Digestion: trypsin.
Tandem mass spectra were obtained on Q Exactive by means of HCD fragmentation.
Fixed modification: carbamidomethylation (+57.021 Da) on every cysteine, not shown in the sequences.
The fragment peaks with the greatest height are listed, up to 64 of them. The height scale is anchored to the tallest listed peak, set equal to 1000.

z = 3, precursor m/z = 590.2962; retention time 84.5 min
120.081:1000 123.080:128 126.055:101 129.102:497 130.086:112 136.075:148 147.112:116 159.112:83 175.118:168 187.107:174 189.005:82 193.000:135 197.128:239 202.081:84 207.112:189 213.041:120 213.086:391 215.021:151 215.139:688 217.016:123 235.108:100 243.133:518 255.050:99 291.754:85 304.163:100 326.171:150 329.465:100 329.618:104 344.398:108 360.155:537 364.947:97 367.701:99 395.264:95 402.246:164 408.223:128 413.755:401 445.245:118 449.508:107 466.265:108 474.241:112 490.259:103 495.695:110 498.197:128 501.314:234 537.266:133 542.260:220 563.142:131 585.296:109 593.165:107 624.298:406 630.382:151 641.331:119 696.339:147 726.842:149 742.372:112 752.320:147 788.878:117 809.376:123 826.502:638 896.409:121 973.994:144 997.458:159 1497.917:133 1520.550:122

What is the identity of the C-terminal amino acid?
Lysine (K)

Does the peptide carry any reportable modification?
No reportable modification.

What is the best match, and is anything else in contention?
VSLPDFITSNASENFK (very high)

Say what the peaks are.
120.081 Imm-F, 360.155 int(PDF), 129.102 y1-H2O, 624.298 y5, 187.107 b2, 997.458 y9, 326.171 int(LPD), 537.266 y4, 408.223 y3, 809.376 y7, 896.409 y8, 641.331 b6-H2O, 147.112 y1, 130.086 y1-NH3, 159.112 a2

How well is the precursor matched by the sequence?
Calculated m/z: 590.2966; error: -0.7 ppm.

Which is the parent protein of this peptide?
3-hydroxy-3-methylglutaryl-coenzyme A reductase 1 (HMG1, P12683), residues 443 to 458.

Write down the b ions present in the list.
b2.